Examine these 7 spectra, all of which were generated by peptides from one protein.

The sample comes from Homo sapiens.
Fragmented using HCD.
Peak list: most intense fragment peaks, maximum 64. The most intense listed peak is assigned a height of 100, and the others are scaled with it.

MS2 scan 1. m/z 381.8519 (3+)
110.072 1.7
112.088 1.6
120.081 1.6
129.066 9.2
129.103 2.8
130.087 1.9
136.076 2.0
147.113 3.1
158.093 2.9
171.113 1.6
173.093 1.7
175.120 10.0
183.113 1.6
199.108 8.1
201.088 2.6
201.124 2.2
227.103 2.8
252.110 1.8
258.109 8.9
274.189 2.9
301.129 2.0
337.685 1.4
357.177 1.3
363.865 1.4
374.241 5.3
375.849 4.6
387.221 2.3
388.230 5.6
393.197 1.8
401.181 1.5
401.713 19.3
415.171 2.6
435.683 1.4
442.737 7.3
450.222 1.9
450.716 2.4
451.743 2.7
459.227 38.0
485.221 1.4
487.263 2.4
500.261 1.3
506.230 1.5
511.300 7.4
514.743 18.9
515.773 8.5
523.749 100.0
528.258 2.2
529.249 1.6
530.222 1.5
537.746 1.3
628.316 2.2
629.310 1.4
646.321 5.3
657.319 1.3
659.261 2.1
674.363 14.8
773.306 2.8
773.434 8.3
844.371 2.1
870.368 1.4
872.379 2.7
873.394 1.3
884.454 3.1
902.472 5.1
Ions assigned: 175.120 y1, 274.189 y2, 388.230 y3, 646.321 y5, 401.713 y6^2, 459.227 y7^2, 523.749 y8^2, 227.103 b2, 870.368 b7, 435.683 b7^2, 485.221 b8^2, 158.093 y1-NH3, 393.197 y6-NH3^2, 450.222 y7-H2O^2, 450.716 y7-NH3^2, 514.743 y8-H2O^2, 199.108 a2, 375.849 p-H2O^3, 401.181 internal-EDR, 530.222 internal-EDRE, 112.088 R-NH3 immonium
Top candidate: PEDREENVR, firm, 99%

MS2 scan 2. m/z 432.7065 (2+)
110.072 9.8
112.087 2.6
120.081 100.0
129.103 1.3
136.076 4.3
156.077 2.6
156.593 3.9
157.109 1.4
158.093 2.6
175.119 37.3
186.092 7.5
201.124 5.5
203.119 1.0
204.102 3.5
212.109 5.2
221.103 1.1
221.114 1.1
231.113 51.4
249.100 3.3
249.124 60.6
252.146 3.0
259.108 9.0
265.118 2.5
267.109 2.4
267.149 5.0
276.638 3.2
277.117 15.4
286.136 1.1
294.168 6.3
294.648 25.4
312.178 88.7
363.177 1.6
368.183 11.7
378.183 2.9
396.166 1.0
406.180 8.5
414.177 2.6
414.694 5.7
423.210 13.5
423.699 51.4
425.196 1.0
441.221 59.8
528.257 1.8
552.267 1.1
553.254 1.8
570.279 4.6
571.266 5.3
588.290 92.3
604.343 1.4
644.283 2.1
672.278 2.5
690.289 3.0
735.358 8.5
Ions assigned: 175.119 y1, 312.178 y2, 441.221 y3, 588.290 y4, 294.648 y4^2, 735.358 y5, 368.183 y5^2, 277.117 b2, 690.289 b5, 157.109 y1-H2O, 158.093 y1-NH3, 294.168 y2-H2O, 423.210 y3-H2O, 570.279 y4-H2O, 571.266 y4-NH3, 286.136 y4-NH3^2, 259.108 b2-H2O, 406.180 b3-H2O, 672.278 b5-H2O, 249.124 a2, 423.699 p-H2O^2, 249.100 internal-EH-H2O, 267.109 internal-EH, 396.166 internal-FEH-H2O, 414.177 internal-FEH, 110.072 H immonium, 112.087 R-NH3 immonium, 120.081 F immonium
Top candidate: EFFEHR, firm, 99%

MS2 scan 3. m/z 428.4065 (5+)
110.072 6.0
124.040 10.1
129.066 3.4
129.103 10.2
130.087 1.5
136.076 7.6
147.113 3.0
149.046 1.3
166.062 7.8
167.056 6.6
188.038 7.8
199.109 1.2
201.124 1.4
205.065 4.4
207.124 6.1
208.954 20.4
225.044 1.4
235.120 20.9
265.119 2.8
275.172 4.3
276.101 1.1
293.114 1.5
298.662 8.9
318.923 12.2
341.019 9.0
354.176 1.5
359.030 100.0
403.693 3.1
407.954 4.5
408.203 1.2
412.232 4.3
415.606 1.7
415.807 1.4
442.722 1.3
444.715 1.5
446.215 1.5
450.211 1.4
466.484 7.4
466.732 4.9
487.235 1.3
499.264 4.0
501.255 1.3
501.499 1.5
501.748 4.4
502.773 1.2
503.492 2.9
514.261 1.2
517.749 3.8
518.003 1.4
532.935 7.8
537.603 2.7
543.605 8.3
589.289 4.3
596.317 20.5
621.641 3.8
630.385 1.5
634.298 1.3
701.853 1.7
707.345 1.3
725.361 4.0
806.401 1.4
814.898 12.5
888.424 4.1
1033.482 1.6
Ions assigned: 147.113 y1, 275.172 y3, 412.232 y4, 499.264 y5, 596.317 y6, 298.662 y6^2, 725.361 y7, 888.424 y8, 444.715 y8^2, 501.255 y9^2, 701.853 y13^2, 814.898 y15^2, 543.605 y15^3, 589.289 y16^3, 621.641 y17^3, 129.066 b2, 276.101 b3, 129.103 y1-H2O, 130.087 y1-NH3, 201.124 y2-NH3, 707.345 y7-H2O, 354.176 y7-H2O^2, 446.215 b5-CH4SO, 415.606 p-CH4SO^5, 450.211 internal-PSHGA, 110.072 H immonium, 136.076 Y immonium, 415.807 p-CH4SO^5 iso1
Top candidate: AGM[Oxidation]PHPETGKDLYEPSHGAK, firm, 99%

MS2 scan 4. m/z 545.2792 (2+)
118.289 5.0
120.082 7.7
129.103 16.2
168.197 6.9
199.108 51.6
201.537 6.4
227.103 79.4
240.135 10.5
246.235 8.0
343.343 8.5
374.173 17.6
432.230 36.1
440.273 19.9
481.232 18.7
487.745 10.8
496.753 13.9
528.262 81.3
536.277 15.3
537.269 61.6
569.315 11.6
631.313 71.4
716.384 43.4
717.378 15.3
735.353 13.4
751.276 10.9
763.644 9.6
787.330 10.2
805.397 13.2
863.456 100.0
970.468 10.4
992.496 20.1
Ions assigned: 440.273 y3, 569.315 y4, 716.384 y5, 863.456 y6, 432.230 y6^2, 992.496 y7, 496.753 y7^2, 227.103 b2, 374.173 b3, 129.103 y1-H2O, 487.745 y7-H2O^2, 199.108 a2, 536.277 p-H2O^2, 120.082 F immonium
Top candidate: PEFFEHRK, firm, 99%

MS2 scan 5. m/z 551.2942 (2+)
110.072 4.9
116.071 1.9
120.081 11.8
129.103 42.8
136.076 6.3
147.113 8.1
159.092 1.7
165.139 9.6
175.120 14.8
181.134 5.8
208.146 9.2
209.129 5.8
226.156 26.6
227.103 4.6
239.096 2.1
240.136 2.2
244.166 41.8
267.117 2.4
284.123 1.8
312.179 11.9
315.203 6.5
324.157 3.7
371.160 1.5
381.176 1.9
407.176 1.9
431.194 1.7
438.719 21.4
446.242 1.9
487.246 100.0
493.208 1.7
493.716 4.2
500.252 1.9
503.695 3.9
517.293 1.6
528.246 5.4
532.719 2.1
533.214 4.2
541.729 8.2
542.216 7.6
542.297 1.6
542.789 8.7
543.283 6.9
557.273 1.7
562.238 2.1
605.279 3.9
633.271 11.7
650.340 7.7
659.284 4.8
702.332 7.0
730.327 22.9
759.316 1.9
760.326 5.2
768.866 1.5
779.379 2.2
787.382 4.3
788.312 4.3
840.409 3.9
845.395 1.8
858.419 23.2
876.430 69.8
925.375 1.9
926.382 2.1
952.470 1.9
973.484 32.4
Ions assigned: 147.113 y1, 244.166 y2, 315.203 y3, 446.242 y4, 650.340 y6, 779.379 y7, 876.430 y8, 438.719 y8^2, 973.484 y9, 487.246 y9^2, 226.156 b2, 787.382 b7, 858.419 b8, 129.103 y1-H2O, 208.146 b2-H2O, 209.129 b2-NH3, 840.409 b8-H2O, 227.103 internal-PE, 284.123 internal-PEG, 324.157 internal-PPE, 381.176 internal-PPEG, 407.176 internal-GFMA, 431.194 internal-PEGF, 528.246 internal-PPEGF, 562.238 internal-PEGFM, 633.271 internal-PEGFMA, 659.284 internal-PPEGFM, 120.081 F immonium
Top candidate: KPPEGFMAPK, firm, 99%

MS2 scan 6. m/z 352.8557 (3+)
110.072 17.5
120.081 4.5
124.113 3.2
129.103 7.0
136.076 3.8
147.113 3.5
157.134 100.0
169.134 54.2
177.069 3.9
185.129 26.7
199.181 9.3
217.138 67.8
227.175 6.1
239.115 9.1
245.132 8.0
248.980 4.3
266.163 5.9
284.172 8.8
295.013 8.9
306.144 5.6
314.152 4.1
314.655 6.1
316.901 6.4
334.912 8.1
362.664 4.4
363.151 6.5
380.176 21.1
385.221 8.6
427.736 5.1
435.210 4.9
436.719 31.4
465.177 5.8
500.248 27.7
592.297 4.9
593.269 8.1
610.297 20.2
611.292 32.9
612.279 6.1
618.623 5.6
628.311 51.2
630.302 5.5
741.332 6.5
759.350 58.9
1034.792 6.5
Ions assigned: 147.113 y1, 284.172 y2, 385.221 y3, 500.248 y4, 628.311 y5, 314.655 y5^2, 759.350 y6, 380.176 y6^2, 436.719 y7^2, 185.129 b2, 129.103 y1-H2O, 266.163 y2-H2O, 610.297 y5-H2O, 306.144 y5-NH3^2, 741.332 y6-H2O, 157.134 a2, 199.181 internal-LL-CO, 217.138 internal-LM-CO, 227.175 internal-LL, 239.115 internal-TH, 245.132 internal-LM, 110.072 H immonium
Top candidate: ALLMQDTHK, firm, 99%

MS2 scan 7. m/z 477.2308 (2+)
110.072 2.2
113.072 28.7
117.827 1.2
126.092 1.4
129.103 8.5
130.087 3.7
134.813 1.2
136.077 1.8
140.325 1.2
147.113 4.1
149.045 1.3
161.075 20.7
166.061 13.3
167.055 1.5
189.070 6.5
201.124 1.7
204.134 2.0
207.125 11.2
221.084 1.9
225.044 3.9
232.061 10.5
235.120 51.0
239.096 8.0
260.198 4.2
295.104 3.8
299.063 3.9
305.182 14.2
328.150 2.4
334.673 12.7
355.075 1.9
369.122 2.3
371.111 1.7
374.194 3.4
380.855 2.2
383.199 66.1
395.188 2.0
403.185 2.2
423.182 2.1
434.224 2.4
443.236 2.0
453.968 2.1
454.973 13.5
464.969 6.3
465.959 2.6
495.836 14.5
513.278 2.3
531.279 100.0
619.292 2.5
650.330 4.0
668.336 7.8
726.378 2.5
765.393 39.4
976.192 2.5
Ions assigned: 147.113 y1, 204.134 y2, 305.182 y3, 434.224 y4, 531.279 y5, 668.336 y6, 334.673 y6^2, 765.393 y7, 383.199 y7^2, 189.070 b2, 423.182 b4, 129.103 y1-H2O, 130.087 y1-NH3, 650.330 y6-H2O, 374.194 y7-H2O^2, 161.075 a2, 395.188 a4, 207.125 internal-PH-CO, 235.120 internal-PH, 328.150 internal-PET, 110.072 H immonium
Top candidate: GMPHPETGK, firm, 99%

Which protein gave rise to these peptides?
Bifunctional 3'-phosphoadenosine 5'-phosphosulfate synthase 1 (PAPSS1, O43252).

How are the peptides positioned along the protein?
PEDREENVR (103-111), PEFFEHRK (341-348), EFFEHR (342-347), ALLMQDTHK (429-437), AGMPHPETGKDLYEPSHGAK (525-544), GMPHPETGK (526-534), KPPEGFMAPK (600-609).

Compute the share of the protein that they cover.
The peptides cover 56 of the 624 residues, i.e. 9%.